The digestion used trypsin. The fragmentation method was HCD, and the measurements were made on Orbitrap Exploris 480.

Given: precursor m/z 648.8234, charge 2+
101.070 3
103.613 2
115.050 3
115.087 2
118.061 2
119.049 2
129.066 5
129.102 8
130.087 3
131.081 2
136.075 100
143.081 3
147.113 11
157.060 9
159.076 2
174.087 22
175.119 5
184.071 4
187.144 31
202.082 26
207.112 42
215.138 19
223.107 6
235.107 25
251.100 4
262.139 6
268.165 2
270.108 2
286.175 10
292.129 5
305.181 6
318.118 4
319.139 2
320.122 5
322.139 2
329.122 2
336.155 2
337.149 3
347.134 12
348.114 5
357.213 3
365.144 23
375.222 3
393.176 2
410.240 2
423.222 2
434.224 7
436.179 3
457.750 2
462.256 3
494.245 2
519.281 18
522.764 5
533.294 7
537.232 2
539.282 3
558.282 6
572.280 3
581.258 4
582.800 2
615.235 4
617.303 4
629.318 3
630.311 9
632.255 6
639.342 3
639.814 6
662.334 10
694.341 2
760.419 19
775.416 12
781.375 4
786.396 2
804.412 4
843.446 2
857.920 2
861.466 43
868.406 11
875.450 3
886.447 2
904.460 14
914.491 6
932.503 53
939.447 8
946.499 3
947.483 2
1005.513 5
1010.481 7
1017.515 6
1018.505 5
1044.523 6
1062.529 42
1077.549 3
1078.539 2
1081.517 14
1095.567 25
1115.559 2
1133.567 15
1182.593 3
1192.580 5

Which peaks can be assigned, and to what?
mz,ion
147.113,y1
262.139,y2
375.222,y3
462.256,y4
519.281,y5
760.419,y7
861.466,y8
932.503,y9
1095.567,y10
1182.593,y11
202.082,b2
365.144,b3
436.179,b4
537.232,b5
129.102,y1-H2O
130.087,y1-NH3
357.213,y3-H2O
629.318,y6-H2O
630.311,y6-NH3
843.446,y8-H2O
914.491,y9-H2O
457.750,y9-H2O++
1077.549,y10-H2O
1078.539,y10-NH3
539.282,y10-H2O++
582.800,y11-H2O++
184.071,b2-H2O
347.134,b3-H2O
348.114,b3-NH3
174.087,a2
337.149,a3
639.814,precursor-H2O++
187.144,TL-CO internal
215.138,TL internal
268.165,ATL-H2O internal
286.175,ATL internal
322.139,SYA internal
336.155,YAT internal
101.070,imm. Q
136.075,imm. Y

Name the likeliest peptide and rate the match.
NSYATLQGSLDK
P(correct): 0.99
Close rivals: -
Further peaks fit a co-eluting peptide: YAGTELEVEGTK (2+, m/z 648.82): b2 235.107, b3 292.129, y3 305.181, b4 393.176, y4 434.224, y5 533.294, y6 662.334, y7 775.416, y8 904.460, y9 1005.513, y10 1062.529, y11 1133.567